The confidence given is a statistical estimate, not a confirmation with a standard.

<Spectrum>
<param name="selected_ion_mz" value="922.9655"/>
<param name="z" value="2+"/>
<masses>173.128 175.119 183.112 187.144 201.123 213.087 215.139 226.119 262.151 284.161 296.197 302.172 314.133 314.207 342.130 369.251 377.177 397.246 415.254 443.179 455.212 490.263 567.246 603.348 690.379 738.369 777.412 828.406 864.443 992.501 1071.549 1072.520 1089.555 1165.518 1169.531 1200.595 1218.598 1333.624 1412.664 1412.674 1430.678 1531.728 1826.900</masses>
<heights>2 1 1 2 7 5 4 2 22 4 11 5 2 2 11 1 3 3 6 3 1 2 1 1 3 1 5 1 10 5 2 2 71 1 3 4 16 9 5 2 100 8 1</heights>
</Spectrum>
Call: LSLTPDEPQSSSLLDSR (confidence 0.99)
Elemental formula: C77H129N21O31; Bond coverage: 15 of 16; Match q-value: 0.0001; Source protein: Ubiquitin carboxyl-terminal hydrolase (LOC113501537, A0A7E5WEC8); Taxon: Trichoplusia ni; Observed mass: 1843.916 Da; Order not shown by the fragments: L1-S2
Ion assignments: y1 175.119, y2 262.151, y3 377.177, y4 490.263, y5 603.348, y6 690.379, y7 777.412, y8 864.443, y9 992.501, y10 1089.555, y11 1218.598, y12 1333.624, y13 1430.678, y14 1531.728, b2 201.123, b3 314.207, b4 415.254, y10-H2O 1071.549, y10-NH3 1072.520, y11-H2O 1200.595, y13-H2O 1412.664, b2-H2O 183.112, b3-H2O 296.197, b4-H2O 397.246, b7-H2O 738.369, a2 173.128, internal-LT-CO 187.144, internal-PD 213.087, internal-LT 215.139, internal-PQ 226.119, internal-SLT-H2O 284.161, internal-SLT 302.172, internal-TPD 314.133, internal-PDE 342.130, internal-TPDE 443.179, internal-PDEPQ 567.246

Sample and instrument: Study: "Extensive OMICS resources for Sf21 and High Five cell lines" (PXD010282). The study covers Spodoptera frugiperda and Trichoplusia ni. Conditions of this sample: strain: High Five; material: cells; extract: tryptic peptides, high pH reversed-phase prefractionated; method: MaxQuant Andromeda peak list, HCD FTMS. The digesting enzyme was trypsin. Where isotope peaks gave a fragment's charge, it was converted to its singly charged m/z.